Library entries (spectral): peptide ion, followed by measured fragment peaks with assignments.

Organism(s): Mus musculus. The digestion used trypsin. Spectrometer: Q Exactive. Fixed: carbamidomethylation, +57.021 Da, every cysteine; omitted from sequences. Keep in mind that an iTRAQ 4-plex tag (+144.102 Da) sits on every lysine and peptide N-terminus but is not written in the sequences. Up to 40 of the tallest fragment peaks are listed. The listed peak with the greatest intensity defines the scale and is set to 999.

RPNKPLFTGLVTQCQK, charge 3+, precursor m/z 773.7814
m=110.071 i=260
m=145.108 i=439 <intact tag>
m=175.119 i=506
m=198.107 i=366
m=200.111 i=174
m=201.114 i=178
m=228.182 i=195
m=230.113 i=180 <int(TQ)>
m=273.168 i=298
m=291.214 i=994 <y1>
m=304.161 i=201
m=374.215 i=327
m=378.758 i=246
m=392.756 i=436 <b4++>
m=402.246 i=381 <y2-NH3>
m=419.273 i=265 <y2>
m=420.256 i=315
m=427.283 i=215
m=483.826 i=757
m=497.823 i=618 <b6++>
m=509.285 i=191
m=534.252 i=353
m=537.280 i=279
m=557.361 i=493
m=571.357 i=256 <b7++>
m=579.304 i=724 <y3>
m=605.320 i=572
m=612.876 i=359 <b8-H2O++>
m=628.381 i=223
m=641.388 i=237 <b9-H2O++>
m=650.393 i=999 <b9++>
m=690.336 i=342 <y4-NH3>
m=692.351 i=212
m=692.937 i=366
m=706.937 i=271 <b10++>
m=707.363 i=234 <y4>
m=808.411 i=761 <y5>
m=907.480 i=316 <y6>
m=1175.583 i=224
m=1402.720 i=234
Confidence: 0.99

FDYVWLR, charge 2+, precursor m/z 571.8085
m=110.071 i=268
m=120.081 i=157 <immonium F>
m=136.076 i=161 <immonium Y>
m=143.118 i=90
m=145.109 i=252 <intact tag>
m=158.092 i=98 <y1-NH3>
m=159.092 i=264 <immonium W>
m=175.119 i=617 <y1>
m=183.149 i=58
m=211.144 i=74
m=235.083 i=68
m=252.109 i=60
m=264.182 i=57 <a1>
m=271.176 i=105 <y2-NH3>
m=272.176 i=80
m=288.203 i=73 <y2>
m=291.215 i=363
m=292.178 i=71 <b1>
m=363.214 i=63
m=394.220 i=78
m=404.299 i=89
m=407.205 i=272 <b2>
m=422.215 i=51
m=426.166 i=135
m=429.256 i=77
m=457.256 i=150 <y3-NH3>
m=457.289 i=59
m=458.294 i=152
m=474.283 i=135 <y3>
m=491.331 i=195
m=525.235 i=64
m=542.274 i=111 <a3>
m=606.358 i=170
m=641.343 i=57 <a4>
m=669.337 i=336 <b4>
m=719.443 i=71
m=720.445 i=137
m=736.415 i=640 <y5>
m=851.441 i=400 <y6>
m=998.509 i=999
Confidence: 0.99

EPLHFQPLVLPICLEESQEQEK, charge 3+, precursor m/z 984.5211
m=110.071 i=244 <immonium H>
m=120.081 i=175 <immonium F>
m=145.108 i=227 <intact tag>
m=175.119 i=146
m=183.149 i=537 <int(PL-CO)>
m=211.144 i=390 <int(PL)>
m=246.127 i=152
m=274.150 i=161 <b1>
m=291.214 i=456 <y1>
m=311.178 i=233 <b4++>
m=333.189 i=208
m=371.174 i=212 <int(PIC)>
m=384.712 i=196 <b5++>
m=403.164 i=124 <int(CLE)>
m=420.258 i=118 <y2>
m=434.743 i=134
m=436.231 i=207
m=448.741 i=989 <b6++>
m=452.260 i=328
m=462.248 i=131
m=480.257 i=398
m=484.289 i=289 <b3>
m=497.265 i=183 <b7++>
m=531.291 i=180 <y3-NH3>
m=539.812 i=116
m=566.348 i=153
m=593.347 i=339
m=621.348 i=458 <b4>
m=623.330 i=115 <int(PLHFQ)>
m=646.353 i=137
m=677.359 i=192 <y4>
m=708.369 i=573
m=709.372 i=999
m=768.420 i=202 <b5>
m=780.409 i=292
m=892.450 i=212 <y6>
m=896.474 i=430 <b6>
m=1021.487 i=116 <y7>
m=1126.659 i=130
m=1150.534 i=120 <y8>
Confidence: 0.99

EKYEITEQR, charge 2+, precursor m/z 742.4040
m=145.108 i=258 <intact tag>
m=158.092 i=192 <y1-NH3>
m=175.119 i=700 <y1>
m=228.182 i=148
m=246.157 i=163 <a1>
m=268.140 i=141
m=269.124 i=134
m=274.152 i=156 <b1>
m=286.151 i=287 <y2-NH3>
m=291.215 i=130
m=303.177 i=999 <y2>
m=386.263 i=132
m=388.267 i=279
m=402.246 i=168
m=405.734 i=126
m=419.731 i=451 <b4++>
m=517.792 i=145 <b6-H2O++>
m=518.354 i=105 <a2>
m=533.269 i=119 <y4>
m=546.349 i=273 <b2>
m=547.301 i=112 <int(KYE-H2O)>
m=565.310 i=200 <int(KYE)>
m=605.830 i=152 <y8++>
m=646.352 i=268 <y5>
m=676.342 i=90
m=681.419 i=231 <a3>
m=694.354 i=335
m=709.414 i=203 <b3>
m=775.395 i=169 <y6>
m=807.438 i=160
m=810.462 i=140 <a4>
m=838.457 i=625 <b4>
m=890.475 i=96
m=938.458 i=265 <y7>
m=951.542 i=154 <b5>
m=1034.574 i=145 <b6-H2O>
m=1066.552 i=104
m=1210.656 i=164 <y8>
m=1321.684 i=104
m=1339.698 i=703
Confidence: 0.99

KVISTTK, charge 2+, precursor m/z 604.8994
m=110.071 i=187
m=145.108 i=376 <intact tag>
m=158.092 i=94
m=163.118 i=170
m=175.119 i=536
m=178.211 i=82
m=207.138 i=69
m=228.182 i=113
m=246.156 i=81
m=274.151 i=142
m=277.146 i=129
m=291.215 i=619 <y1>
m=305.140 i=95
m=392.262 i=136 <y2>
m=402.246 i=152
m=417.308 i=85 <b1>
m=430.242 i=93
m=474.231 i=151
m=490.220 i=72
m=493.309 i=91 <y3>
m=504.327 i=91
m=516.376 i=122 <b2>
m=534.818 i=93
m=546.785 i=90
m=547.317 i=420
m=555.292 i=131
m=555.829 i=999
m=564.834 i=77
m=580.343 i=163 <y4>
m=615.396 i=87
m=616.397 i=129
m=626.360 i=123
m=693.428 i=167 <y5>
m=792.498 i=158 <y6>
m=834.396 i=68
m=905.425 i=163
m=908.546 i=65
m=949.524 i=175
m=1064.695 i=353
m=1065.451 i=401
Confidence: 0.85
Could also be: KVLSTTK (0.15)